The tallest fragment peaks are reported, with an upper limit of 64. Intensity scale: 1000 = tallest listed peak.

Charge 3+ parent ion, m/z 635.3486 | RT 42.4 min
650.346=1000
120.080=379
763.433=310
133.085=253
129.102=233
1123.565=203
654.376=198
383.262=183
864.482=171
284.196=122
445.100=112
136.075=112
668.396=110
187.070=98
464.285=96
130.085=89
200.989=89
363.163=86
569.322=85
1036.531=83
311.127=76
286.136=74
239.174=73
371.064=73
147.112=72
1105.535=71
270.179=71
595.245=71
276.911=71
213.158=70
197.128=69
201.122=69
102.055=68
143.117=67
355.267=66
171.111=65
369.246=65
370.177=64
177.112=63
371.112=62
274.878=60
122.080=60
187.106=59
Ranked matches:
1) IGIVVGELSGDTLGEGFIK (prob. 99%)
Modifications: none
Monoisotopic mass: 1903.0302 Da
Precursor error: -3.3 ppm
Matched intensity: 68%
Backbone bonds with an ion: 11 of 18
Source protein: Lipid-A-disaccharide synthase (lpxB, Q9KPW5)
Location: 7-25
Observed mass: 1903.024 Da
Order not fixed by the main ion series: I1-G2, V5-E7, G10-D11, G14-E15, G16-I18
Annotated peaks: 147.112 = y1 | 464.285 = y4 | 650.346 = y6 | 763.433 = y7 | 864.482 = y8 | 1036.531 = y10 | 1123.565 = y11 | 171.111 = b2 | 284.196 = b3 | 383.262 = b4 | 668.396 = b7 | 129.102 = y1-H2O | 130.085 = y1-NH3 | 1105.535 = y11-H2O | 143.117 = a2 | 355.267 = a4 | 187.070 = GE internal | 201.122 = LS internal | 213.158 = IV internal | 270.179 = GIV internal | 369.246 = GIVV internal | 102.055 = Imm-E | 120.080 = Imm-F

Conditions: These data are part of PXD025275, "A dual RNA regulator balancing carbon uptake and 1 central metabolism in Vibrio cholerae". Taxon: Vibrio cholerae O1 biovar El Tor str. N16961. Sample conditions: material: cell lysate immunoprecipitate; genotype: wild type with empty vector control; treatment: anti-FLAG pull-down; medium: LB; time: mid-log phase. Digestion was done with trypsin. Mass spectrometer: Q Exactive Plus. Fragmentation method: HCD.